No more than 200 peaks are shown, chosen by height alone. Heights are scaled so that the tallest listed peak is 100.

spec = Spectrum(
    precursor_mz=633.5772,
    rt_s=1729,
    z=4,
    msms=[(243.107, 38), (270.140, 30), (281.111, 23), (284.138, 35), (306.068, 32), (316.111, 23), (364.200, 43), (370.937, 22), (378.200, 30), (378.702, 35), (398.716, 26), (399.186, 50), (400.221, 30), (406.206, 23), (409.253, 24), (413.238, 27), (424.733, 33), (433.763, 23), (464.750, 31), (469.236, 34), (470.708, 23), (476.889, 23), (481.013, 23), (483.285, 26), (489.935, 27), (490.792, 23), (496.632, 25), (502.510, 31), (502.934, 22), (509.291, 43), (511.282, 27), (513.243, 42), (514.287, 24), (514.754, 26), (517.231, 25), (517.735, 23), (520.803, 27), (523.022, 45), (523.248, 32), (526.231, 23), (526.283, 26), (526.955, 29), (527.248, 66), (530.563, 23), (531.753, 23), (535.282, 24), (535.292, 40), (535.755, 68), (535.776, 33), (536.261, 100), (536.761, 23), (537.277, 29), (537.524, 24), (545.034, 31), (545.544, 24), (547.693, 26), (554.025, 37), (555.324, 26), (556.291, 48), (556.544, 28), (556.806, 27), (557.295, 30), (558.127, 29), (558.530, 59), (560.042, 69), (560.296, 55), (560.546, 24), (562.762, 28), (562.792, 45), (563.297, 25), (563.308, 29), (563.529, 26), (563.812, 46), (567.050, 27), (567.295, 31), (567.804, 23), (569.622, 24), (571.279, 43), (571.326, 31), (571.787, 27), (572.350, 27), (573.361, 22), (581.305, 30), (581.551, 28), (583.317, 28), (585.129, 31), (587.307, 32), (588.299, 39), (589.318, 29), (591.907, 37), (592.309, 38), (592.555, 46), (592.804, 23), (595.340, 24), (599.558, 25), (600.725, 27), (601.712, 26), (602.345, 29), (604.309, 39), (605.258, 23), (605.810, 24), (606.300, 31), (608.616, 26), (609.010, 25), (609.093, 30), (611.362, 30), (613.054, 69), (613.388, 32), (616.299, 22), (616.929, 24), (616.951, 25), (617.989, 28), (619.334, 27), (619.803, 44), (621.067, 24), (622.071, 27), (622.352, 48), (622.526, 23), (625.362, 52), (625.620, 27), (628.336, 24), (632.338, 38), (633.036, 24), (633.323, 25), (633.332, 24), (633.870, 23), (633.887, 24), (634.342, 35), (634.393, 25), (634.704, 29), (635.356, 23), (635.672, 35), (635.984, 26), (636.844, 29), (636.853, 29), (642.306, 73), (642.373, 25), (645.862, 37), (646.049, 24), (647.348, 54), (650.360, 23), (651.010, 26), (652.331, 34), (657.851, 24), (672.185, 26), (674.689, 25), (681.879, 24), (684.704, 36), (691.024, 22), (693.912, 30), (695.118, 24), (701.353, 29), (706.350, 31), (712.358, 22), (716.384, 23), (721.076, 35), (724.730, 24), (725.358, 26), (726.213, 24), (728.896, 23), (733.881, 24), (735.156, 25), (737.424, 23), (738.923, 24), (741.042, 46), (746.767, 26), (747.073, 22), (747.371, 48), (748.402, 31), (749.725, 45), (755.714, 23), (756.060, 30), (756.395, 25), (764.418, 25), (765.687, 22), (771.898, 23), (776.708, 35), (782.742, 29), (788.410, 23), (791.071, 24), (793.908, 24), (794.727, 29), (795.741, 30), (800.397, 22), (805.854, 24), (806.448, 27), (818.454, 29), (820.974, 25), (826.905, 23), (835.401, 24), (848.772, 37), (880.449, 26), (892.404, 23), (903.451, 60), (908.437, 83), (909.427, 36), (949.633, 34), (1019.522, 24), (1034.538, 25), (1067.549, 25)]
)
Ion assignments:
y(10)++: 647.35
y(13)+++: 526.28
y(20)+++: 788.41
b(3): 270.14
b(4): 399.19
b(6): 642.31
b(7)++: 378.20
b(10)++: 535.76
b(11)++: 571.28
b(12)++: 619.80
b(20)+++: 755.71
y(15)-NH3++: 880.45
b(9)-H2O++: 469.24
b(10)-NH3++: 527.25
b(11)-NH3++: 562.76
Call: PATEKDLAEDAPWKKIQQNTFT
P(correct): 90%
PTMs: none | Calculated monoisotopic mass: 2530.2704 Da | Matched intensity: 10% | Backbone bonds with an ion: 10 of 21 | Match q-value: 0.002 | Protein: Filamin-A (Flna, Q8BTM8) | Organism: Mus musculus | Residues the ladder does not order: P1-A2, K5-D6, A8-E9, W13-T20, F21-T22

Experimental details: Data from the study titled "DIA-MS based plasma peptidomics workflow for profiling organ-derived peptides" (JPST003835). The sample under study is from Mus musculus. Sample details: material: kidney; extract: endogenous peptide extract. Measurement was carried out with no protease digestion. Acquired on timsTOF HT.